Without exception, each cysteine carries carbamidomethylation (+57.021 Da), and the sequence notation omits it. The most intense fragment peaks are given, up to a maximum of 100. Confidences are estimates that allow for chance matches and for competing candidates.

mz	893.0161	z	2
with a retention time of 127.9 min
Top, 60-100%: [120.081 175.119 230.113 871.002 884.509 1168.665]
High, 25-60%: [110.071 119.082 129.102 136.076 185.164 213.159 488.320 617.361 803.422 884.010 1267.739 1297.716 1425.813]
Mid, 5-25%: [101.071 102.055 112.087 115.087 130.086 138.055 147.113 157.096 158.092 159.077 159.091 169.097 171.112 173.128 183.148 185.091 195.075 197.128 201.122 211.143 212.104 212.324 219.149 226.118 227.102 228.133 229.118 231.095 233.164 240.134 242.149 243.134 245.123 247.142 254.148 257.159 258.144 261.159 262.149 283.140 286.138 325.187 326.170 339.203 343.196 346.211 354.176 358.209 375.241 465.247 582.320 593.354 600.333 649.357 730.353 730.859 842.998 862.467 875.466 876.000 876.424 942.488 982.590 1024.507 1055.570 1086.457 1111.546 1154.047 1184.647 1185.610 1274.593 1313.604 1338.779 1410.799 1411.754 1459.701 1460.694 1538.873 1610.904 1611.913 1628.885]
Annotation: 175.119 y1 | 262.149 y2 | 375.241 y3 | 488.320 y4 | 617.361 y5 | 803.422 y7 | 593.354 y10^2 | 230.113 b2 | 343.196 b3 | 600.333 b6 | 982.590 b9 | 1168.665 b11 | 1297.716 b12 | 649.357 b12^2 | 1410.799 b13 | 1610.904 b15 | 158.092 y1-NH3 | 245.123 y2-NH3 | 358.209 y3-NH3 | 942.488 y8-NH3 | 1055.570 y9-NH3 | 1267.739 y11-NH3 | 1338.779 y12-NH3 | 1425.813 y13-NH3 | 1538.873 y14-NH3 | 212.104 b2-H2O | 325.187 b3-H2O | 326.170 b3-NH3 | 582.320 b6-H2O | 884.010 p-H2O^2 | 884.509 p-NH3^2 | 159.077 int. SA | 171.112 int. AV | 173.128 int. LS-CO | 185.164 int. VL-CO | 201.122 int. LS | 213.159 int. VL | 240.134 int. SAV-H2O | 242.149 int. QL | 243.134 int. EI | 258.144 int. SAV | 101.071 imm. Q | 102.055 imm. E | 112.087 imm. R-NH3 | 1611.913 b15 13C
Possible peptides:
- TQLSAVLLRGEEILSR, secure, 99%
PTMs: none
Elemental formula: C77H137N23O25
Theoretical neutral mass: 1784.0156 Da
Explained intensity: 53%
Cleavages seen: 9 of 15
Protein: Intercellular adhesion molecule 1 (Icam1, P13597)
Observed mass: 1784.018 Da
Residues whose order the peaks leave open: T1-Q2, S4-V6, L7-R9, G10-E11

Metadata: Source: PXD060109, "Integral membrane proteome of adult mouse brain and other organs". Sample from Mus musculus. Sample conditions: genotype: wild type; material: lung; extract: integral membrane fraction (carbonate-extracted); time: adult. Protein cleavage by trypsin.